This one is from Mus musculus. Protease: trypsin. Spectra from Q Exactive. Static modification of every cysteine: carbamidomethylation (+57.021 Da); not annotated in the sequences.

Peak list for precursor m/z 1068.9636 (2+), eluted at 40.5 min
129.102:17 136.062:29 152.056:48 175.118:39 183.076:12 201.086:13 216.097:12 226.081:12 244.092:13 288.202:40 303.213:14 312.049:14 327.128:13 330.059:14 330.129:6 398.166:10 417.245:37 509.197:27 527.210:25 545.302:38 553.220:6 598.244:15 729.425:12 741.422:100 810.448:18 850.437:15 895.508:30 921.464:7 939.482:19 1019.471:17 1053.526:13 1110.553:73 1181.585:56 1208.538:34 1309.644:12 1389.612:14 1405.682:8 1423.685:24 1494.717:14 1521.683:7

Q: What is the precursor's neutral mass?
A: 2135.913 Da, calculated as (m/z − 1.00728) × 2.

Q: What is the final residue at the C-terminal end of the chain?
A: Arginine, i.e. R.

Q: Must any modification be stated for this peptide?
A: Yes, the following: phosphorylation on S13.

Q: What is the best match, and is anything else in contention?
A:
#1 EAENTANQAGNES[+79.9663]PVQELR [confident]

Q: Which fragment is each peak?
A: 741.42 (y6), 1110.55 (y10-H3PO4), 1181.59 (y11-H3PO4), 288.20 (y2), 175.12 (y1), 545.30 (y4), 417.25 (y3), 1208.54 (y10), 527.21 (b5-H2O), 1423.69 (y13-H3PO4), 939.48 (y8-H3PO4), 810.45 (y7-H3PO4), 598.24 (b6-H2O), 1389.61 (y12-H2O), 1494.72 (y14-H3PO4), 1053.53 (y9-H3PO4), 201.09 (b2), 244.09 (internal-EN), 226.08 (internal-EN-H2O), 183.08 (b2-H2O), 1309.64 (y12-H3PO4), 216.10 (internal-NT), 330.13 (b3)